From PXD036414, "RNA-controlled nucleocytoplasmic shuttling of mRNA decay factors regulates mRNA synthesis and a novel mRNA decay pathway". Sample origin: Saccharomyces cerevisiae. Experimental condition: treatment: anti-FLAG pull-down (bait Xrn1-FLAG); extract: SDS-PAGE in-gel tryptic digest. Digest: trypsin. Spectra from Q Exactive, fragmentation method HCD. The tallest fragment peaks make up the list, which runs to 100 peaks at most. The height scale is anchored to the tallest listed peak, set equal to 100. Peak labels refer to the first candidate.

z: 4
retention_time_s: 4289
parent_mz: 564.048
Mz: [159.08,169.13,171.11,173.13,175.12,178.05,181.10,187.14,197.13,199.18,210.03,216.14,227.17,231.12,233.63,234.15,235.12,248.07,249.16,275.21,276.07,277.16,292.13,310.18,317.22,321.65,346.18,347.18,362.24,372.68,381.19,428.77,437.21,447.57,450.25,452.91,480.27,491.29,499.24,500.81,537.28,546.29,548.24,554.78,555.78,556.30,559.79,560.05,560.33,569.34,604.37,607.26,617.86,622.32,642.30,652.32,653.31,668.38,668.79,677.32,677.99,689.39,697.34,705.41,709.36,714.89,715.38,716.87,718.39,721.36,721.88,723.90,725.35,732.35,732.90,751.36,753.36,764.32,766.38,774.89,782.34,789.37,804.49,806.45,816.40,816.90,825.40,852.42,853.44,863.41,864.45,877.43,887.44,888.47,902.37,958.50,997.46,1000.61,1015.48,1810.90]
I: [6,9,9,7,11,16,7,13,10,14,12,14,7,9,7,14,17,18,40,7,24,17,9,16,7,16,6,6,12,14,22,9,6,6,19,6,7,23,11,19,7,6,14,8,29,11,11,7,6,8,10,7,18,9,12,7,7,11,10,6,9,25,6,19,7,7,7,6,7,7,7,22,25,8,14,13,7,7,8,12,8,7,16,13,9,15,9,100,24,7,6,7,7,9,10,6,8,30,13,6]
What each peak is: y9 = 1000.61, b12++ = 725.35, y4 = 491.29, y13-H2O++ = 723.90, y9++ = 500.81, y6 = 705.41, y11++ = 617.86, b5++ = 321.65, y7 = 804.49, b14-NH3++ = 816.90, y13++ = 732.90, y14++ = 806.45, b5 = 642.30, y3 = 362.24, b13++ = 774.89, y12++ = 668.38, precursor-NH3++++ = 559.79, y5 = 604.37, b14++ = 825.40, b14-H2O++ = 816.40, y10++ = 569.34, b13-NH3++ = 766.38, precursor-NH3++++ isotope = 560.05, b6 = 789.37, y2 = 275.21, y10-H2O++ = 560.33
Potential peptides:
- KHFNDFETPHPVVTIESKK | 0.99
Modified residues: none
Explained intensity: 29%
Cleavages seen: 12 of 18
Protein match: Low-affinity Fe(2+) transport protein (FET4, P40988)
Position in protein: 323-341
Species: Saccharomyces cerevisiae
Observed mass: 2252.163 Da